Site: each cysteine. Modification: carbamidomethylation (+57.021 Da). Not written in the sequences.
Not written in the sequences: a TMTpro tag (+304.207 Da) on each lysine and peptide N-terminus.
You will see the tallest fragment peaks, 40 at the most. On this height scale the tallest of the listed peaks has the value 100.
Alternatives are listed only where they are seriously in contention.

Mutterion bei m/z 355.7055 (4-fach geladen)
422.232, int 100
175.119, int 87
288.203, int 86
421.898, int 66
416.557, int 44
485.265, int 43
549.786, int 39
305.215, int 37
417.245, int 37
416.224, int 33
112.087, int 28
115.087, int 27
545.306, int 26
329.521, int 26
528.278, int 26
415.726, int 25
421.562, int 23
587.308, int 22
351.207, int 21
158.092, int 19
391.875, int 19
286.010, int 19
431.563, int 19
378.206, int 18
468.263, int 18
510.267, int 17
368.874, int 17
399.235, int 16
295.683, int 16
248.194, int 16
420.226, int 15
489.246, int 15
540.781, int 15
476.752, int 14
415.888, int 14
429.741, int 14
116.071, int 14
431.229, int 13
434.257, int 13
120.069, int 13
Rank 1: ERERQELR 0.99
Modified residues: only the fixed ones; Formula: C52[13C]7H103N19[15N]2O19; Calculated monoisotopic mass: 1418.7915 Da; Mass error: +1.0 ppm; Explained intensity: 48%; Precursor neutral mass: 1418.793 Da; Residues the ladder does not order: none
Peaks accounted for: 175.119: y1 | 288.203: y2 | 417.245: y3 | 545.306: y4 | 351.207: y5(2+) | 415.726: y6(2+) | 329.521: y7(3+) | 434.257: b1 | 295.683: b2(2+) | 378.206: b6(3+) | 158.092: y1-17 | 399.235: y3-18 | 528.278: y4-17 | 485.265: y7-17(2+) | 429.741: b4-17(2+) | 112.087: immonium R-17 | 305.215: cleaved tag

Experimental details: The study's record names Acyrthosiphon pisum and Mus musculus. Conditions of this sample: material: tissue membrane protein fraction (pooled TMT mix of six tissues); tmt channels: kidney, heart, brain, liver, brown adipose tissue, white adipose tissue (2 replicates each), tissue mixture; extract: SDC-ACE enriched de-palmitoylated peptides; method: TMTpro labelling, high pH RP fractionation, Orbitrap Exploris 480, HCD; fraction: high pH fraction 05. Cleavage enzyme: trypsin. For these spectra the fragmentation method was HCD.